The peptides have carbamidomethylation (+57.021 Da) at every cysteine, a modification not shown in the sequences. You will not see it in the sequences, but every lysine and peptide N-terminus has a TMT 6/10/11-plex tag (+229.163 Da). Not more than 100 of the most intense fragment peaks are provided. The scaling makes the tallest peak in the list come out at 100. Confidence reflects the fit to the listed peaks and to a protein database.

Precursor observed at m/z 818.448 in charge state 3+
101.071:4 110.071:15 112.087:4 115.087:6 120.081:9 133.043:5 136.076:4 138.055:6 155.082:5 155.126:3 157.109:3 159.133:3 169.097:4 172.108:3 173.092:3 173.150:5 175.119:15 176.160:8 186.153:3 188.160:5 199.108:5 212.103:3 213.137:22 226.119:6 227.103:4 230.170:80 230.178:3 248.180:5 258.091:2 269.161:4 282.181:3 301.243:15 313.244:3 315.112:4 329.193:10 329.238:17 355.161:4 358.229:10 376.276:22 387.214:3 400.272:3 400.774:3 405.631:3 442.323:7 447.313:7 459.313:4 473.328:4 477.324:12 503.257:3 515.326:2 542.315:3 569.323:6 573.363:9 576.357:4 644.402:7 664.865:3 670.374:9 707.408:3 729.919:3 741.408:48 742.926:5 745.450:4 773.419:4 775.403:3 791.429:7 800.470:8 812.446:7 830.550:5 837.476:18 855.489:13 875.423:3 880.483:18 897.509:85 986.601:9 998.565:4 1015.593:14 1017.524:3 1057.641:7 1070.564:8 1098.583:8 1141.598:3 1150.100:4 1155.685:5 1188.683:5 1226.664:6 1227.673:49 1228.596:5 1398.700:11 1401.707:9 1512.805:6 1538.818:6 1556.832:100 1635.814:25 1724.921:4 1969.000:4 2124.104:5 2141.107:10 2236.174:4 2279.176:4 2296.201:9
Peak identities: 112.087 imm R-NH3, 157.109 y1-H2O, 175.119 y1, 230.170 intact tag, 282.181 internal-PAL, 301.243 a1, 329.193 y3, 329.238 b1, 442.323 b2, 569.323 internal-PALMR, 573.363 b3, 644.402 b4, 664.865 b10(2+), 745.450 b5, 812.446 prec-H2O(3+), 880.483 y8-NH3, 897.509 y8, 998.565 b7-NH3, 1015.593 b7, 1226.664 y11, 1227.673 b9, 1538.818 b12-H2O, 1556.832 b12, 1724.921 b14
Putative IDs:
- VLMATNRPDTLDPALMRPGR: firm, 99%
Modified residues: only the fixed ones
Chemical formula: C102[13C]4H182N31[15N]O30S2
Theoretical neutral mass: 2452.3246 Da
Order not shown by the fragments: N6-R7, P8-D9, L11-D12, P13-A14, L15-R17, P18-G19

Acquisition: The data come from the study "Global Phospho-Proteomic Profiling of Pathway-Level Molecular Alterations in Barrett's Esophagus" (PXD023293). Sample: Homo sapiens. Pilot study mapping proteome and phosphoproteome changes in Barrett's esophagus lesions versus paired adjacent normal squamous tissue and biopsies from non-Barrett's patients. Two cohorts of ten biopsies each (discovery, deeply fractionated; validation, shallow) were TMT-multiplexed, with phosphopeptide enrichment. Experimental condition: material: esophageal biopsy; multiplexed: Barrett's esophagus, paired adjacent normal and non-Barrett's control biopsies. The protein sample was treated with trypsin for digestion. These spectra were measured on Q Exactive HF-X. Charge deconvolution was applied to those fragments whose charge was readable.